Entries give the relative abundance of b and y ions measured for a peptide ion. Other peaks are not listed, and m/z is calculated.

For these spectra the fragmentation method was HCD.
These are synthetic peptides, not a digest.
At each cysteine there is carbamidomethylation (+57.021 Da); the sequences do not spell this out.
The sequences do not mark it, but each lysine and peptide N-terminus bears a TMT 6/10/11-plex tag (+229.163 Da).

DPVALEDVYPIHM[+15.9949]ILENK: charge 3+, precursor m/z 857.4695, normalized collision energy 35
(1441.78 12)(b_11)  (1339.76 7)(y_9)  (1328.69 5)(b_10)  (1242.71 2)(y_8)  (1231.64 46)(b_9)  (1129.62 5)(y_7)  (1113.61 2)(y_17^2)  (1068.58 51)(b_8)
(992.56 10)(y_6)  (969.51 100)(b_7)  (919.98 2)(b_14^2)  (863.44 5)(b_13^2)  (854.48 13)(b_6)  (845.53 42)(y_5)  (801.45 2)(y_11^2)  (789.92 10)(b_12^2)
(732.45 49)(y_4)  (725.44 26)(b_5)  (670.38 7)(y_9^2)  (619.36 33)(y_3)  (612.36 41)(b_4)  (565.32 15)(y_7^2)  (541.32 21)(b_3)  (490.32 27)(y_2)
(442.25 4)(b_2)  (376.28 39)(y_1)  (345.20 50)(b_1)

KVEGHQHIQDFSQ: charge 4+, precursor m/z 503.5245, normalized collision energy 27
(815.96 3)(b_10^2)  (694.41 12)(b_8^2)  (637.87 14)(b_7^2)  (622.34 36)(b_12^3)  (593.33 39)(b_11^3)  (569.34 7)(b_6^2)  (544.31 100)(b_10^3)  (505.96 23)(b_9^3)
(505.31 4)(b_5^2)  (463.28 11)(b_8^3)  (425.58 13)(b_7^3)  (234.11 13)(y_2)  (147.08 39)(y_1)

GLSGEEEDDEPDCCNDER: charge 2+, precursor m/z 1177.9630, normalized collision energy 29
(1502.63 59)(b_12)  (1424.47 14)(y_11)  (1309.44 51)(y_10)  (1290.55 84)(b_10)  (1194.42 74)(y_9)  (1161.51 100)(b_9)  (1065.37 82)(y_8)  (1046.48 77)(b_8)
(931.46 20)(b_7)  (853.29 97)(y_6)  (802.41 10)(b_6)  (673.37 18)(b_5)  (544.33 9)(b_4)  (487.31 12)(b_3)  (400.28 28)(b_2)  (304.16 84)(y_2)
(287.19 13)(b_1)  (175.12 27)(y_1)

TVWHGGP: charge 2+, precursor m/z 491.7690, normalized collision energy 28
(867.47 3)(b_6)  (810.45 6)(b_5)  (753.42 21)(b_4)  (616.37 33)(b_3)  (553.25 1)(y_5)  (434.24 100)(b_6^2)  (430.29 13)(b_2)  (405.73 79)(b_5^2)
(377.22 57)(b_4^2)  (367.17 12)(y_4)  (331.22 2)(b_1)  (230.11 12)(y_3)  (173.09 8)(y_2)  (116.07 18)(y_1)

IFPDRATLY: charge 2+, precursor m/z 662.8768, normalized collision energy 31
(1030.59 3)(b_7)  (982.50 100)(y_8)  (835.43 86)(y_7)  (702.40 82)(b_4)  (623.35 98)(y_5)  (587.38 3)(b_3)  (572.34 70)(b_8^2)  (515.80 34)(b_7^2)
(490.32 87)(b_2)  (465.27 12)(b_6^2)  (429.76 45)(b_5^2)  (396.21 2)(y_3)  (343.25 88)(b_1)  (295.17 20)(y_2)  (182.08 13)(y_1)

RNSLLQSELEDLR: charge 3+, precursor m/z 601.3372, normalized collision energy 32
(1157.65 1)(b_8)  (1102.57 2)(y_9)  (989.49 4)(y_8)  (861.43 7)(y_7)  (814.45 3)(b_12^2)  (813.51 2)(b_5)  (774.40 2)(y_6)  (757.90 100)(b_11^2)
(700.39 8)(b_10^2)  (645.36 3)(y_5)  (635.87 5)(b_9^2)  (587.35 2)(b_3)  (579.33 11)(b_8^2)  (532.27 2)(y_4)  (514.81 3)(b_7^2)  (471.29 9)(b_6^2)
(407.26 4)(b_5^2)  (403.23 2)(y_3)  (350.72 2)(b_4^2)  (294.18 1)(b_3^2)  (288.20 67)(y_2)  (175.12 6)(y_1)

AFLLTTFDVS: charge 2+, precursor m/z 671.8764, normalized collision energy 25
(1138.63 87)(b_8)  (1023.61 8)(b_7)  (876.54 29)(b_6)  (775.49 75)(b_5)  (674.44 100)(b_4)  (467.21 5)(y_4)  (448.28 6)(b_2)  (320.15 3)(y_3)
(205.12 22)(y_2)

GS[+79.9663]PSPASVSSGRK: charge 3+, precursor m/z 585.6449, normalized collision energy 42
(1204.68 2)(y_10)  (1117.65 6)(y_9)  (1020.60 2)(y_8)  (949.56 4)(y_7)  (862.53 3)(y_6)  (763.46 5)(y_5)  (676.43 1)(y_4)  (651.37 28)(y_11^2)
(638.27 2)(b_4)  (602.85 8)(y_10^2)  (559.33 100)(y_9^2)  (510.80 2)(y_8^2)  (475.29 3)(y_7^2)  (454.19 6)(b_2)  (431.77 3)(y_6^2)  (382.23 2)(y_5^2)
(376.28 14)(y_1)  (338.72 3)(y_4^2)  (287.19 14)(b_1)

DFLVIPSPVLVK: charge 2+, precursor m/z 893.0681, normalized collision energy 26
(1440.94 3)(y_11)  (1409.86 4)(b_11)  (1310.79 2)(b_10)  (1293.87 3)(y_10)  (1197.71 2)(b_9)  (1180.79 10)(y_9)  (1081.72 24)(y_8)  (1001.59 4)(b_7)
(968.63 100)(y_7)  (914.55 1)(b_6)  (871.58 4)(y_6)  (817.50 94)(b_5)  (784.55 8)(y_5)  (704.42 46)(b_4)  (605.35 19)(b_3)  (588.43 6)(y_3)
(541.36 1)(y_8^2)  (492.27 8)(b_2)  (475.34 6)(y_2)  (376.28 14)(y_1)  (345.20 7)(b_1)

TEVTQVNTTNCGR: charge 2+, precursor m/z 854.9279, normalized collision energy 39
(1378.64 32)(y_12)  (1249.60 33)(y_11)  (1150.53 49)(y_10)  (1049.48 21)(y_9)  (1001.55 24)(b_7)  (921.42 25)(y_8)  (887.50 35)(b_6)  (822.35 23)(y_7)
(788.44 64)(b_5)  (708.31 16)(y_6)  (660.38 38)(b_4)  (607.26 11)(y_5)  (559.33 47)(b_3)  (506.21 13)(y_4)  (460.26 100)(b_2)  (392.17 18)(y_3)
(331.22 38)(b_1)  (232.14 12)(y_2)  (175.12 37)(y_1)